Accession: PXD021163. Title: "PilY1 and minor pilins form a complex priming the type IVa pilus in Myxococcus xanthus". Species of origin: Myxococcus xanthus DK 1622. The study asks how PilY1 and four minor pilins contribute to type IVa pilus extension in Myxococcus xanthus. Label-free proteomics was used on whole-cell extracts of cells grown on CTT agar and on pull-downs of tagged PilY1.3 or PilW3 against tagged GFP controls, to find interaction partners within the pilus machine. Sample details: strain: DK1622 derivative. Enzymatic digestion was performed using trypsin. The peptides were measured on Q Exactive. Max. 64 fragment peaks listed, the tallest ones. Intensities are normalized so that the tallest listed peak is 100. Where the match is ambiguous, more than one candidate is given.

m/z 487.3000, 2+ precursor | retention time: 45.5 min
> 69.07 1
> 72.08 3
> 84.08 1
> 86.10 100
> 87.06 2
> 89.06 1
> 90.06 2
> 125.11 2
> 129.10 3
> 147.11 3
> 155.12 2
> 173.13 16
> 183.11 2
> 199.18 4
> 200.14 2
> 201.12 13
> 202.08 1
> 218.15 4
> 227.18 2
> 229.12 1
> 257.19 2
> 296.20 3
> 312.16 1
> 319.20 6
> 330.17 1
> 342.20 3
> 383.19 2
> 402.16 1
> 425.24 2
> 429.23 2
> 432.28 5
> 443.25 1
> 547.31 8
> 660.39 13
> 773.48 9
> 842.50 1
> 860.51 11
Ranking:
1. LSIIDLTAK 50%
2. ISIIDLTAK 50%
Observed mass: 972.585 Da
Matched peaks (best match): 147.11 (y(1)), 218.15 (y(2)), 319.20 (y(3)), 432.28 (y(4)), 547.31 (y(5)), 660.39 (y(6)), 773.48 (y(7)), 860.51 (y(8)), 201.12 (b(2)), 129.10 (y(1)-H2O), 200.14 (y(2)-H2O), 842.50 (y(8)-H2O), 183.11 (b(2)-H2O), 296.20 (b(3)-H2O), 173.13 (a(2)), 199.18 (internal II-CO), 227.18 (internal II), 229.12 (internal ID), 312.16 (internal DLT-H2O), 330.17 (internal DLT), 342.20 (internal IID), 429.23 (internal SIID), 443.25 (internal IDLT), 84.08 (immonium K-NH3), 86.10 (immonium L/I)